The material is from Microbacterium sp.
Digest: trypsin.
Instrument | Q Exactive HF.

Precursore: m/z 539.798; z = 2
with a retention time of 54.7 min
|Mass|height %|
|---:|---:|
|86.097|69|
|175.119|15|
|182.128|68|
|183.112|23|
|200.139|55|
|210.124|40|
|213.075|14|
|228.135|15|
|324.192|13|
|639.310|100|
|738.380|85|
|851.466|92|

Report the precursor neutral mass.
First m/z − 1.00728, then × 2: 1077.581 Da.

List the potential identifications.
QVIVSTFER
Confidence: very strong
Other contenders: none found

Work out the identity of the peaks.
y5 = 639.310, y7 = 851.466, y6 = 738.380, Imm-L/I = 86.097, a2 = 200.139, b2-H2O = 210.124, b2 = 228.135, y1 = 175.119, b3-NH3 = 324.192

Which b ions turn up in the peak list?
b2.